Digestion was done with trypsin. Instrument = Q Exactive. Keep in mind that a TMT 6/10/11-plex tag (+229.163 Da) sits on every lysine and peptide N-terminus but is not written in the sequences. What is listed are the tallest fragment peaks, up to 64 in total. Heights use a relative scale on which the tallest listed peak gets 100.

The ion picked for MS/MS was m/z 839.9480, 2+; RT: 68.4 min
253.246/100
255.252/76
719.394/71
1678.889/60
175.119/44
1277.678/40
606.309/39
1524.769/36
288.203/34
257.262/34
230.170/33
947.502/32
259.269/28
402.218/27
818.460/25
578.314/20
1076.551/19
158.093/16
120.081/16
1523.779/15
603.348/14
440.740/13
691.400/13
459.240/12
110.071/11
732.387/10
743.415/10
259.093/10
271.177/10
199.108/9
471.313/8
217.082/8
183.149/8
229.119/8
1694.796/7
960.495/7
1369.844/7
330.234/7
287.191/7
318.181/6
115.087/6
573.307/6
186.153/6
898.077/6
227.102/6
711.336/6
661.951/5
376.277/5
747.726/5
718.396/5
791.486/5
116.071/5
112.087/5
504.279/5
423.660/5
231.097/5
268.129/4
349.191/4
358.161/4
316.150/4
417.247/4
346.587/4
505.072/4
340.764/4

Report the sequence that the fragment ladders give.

Precursor m/z 839.9480 at 2+ works out to 1677.881 Da neutral mass.

Reading from the C-terminal end, the y series starts at water plus a proton (19.018):
y1 175.119: +156.101 = R
y2 288.203: +113.084 = L/I
y3 417.247: +129.044 = E
y4 504.279: +87.032 = S
y5 603.348: +99.069 = V
y6 732.387: +129.039 = E
y8 960.495: +228.108 = maybe D + L/I, or E + V, or M + P; order not shown
y? 1277.678: +317.183 = an unresolved gap
Delta mass, final y ion to intact peptide (MH+): 401.21 = maybe D + G, after taking off the terminal +229.16; order not shown

b series, N-terminal residue first, counted from a proton (1.007):
b1 287.191: +286.184 = G with the terminal +229.16
b2 402.218: +115.027 = D
b3 459.240: +57.022 = G
b4 606.309: +147.069 = F
b5 719.394: +113.085 = L/I
b6 818.460: +99.066 = V
b7 947.502: +129.042 = E
b8 1076.551: +129.049 = E

So the match is GDGFLVEEVSELR, and its mass works out to 1677.878 Da. The mass differences alone cannot distinguish L from I.

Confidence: 99%
Fragment matches: 112.087 imm R-NH3, 120.081 imm F, 158.093 y1-NH3, 175.119 y1, 217.082 int. SE, 229.119 int. VE, 230.170 tag ion, 231.097 int. EE-CO, 259.093 int. EE, 271.177 y2-NH3, 287.191 b1, 288.203 y2, 316.150 int. EVS, 318.181 int. GFL, 358.161 int. VEE, 402.218 b2, 417.247 y3, 459.240 b3, 504.279 y4, 578.314 a4, 603.348 y5, 606.309 b4, 691.400 a5, 719.394 b5, 732.387 y6, 818.460 b6, 947.502 b7, 960.495 y8, 1076.551 b8, 1277.678 y11, 1678.889 prec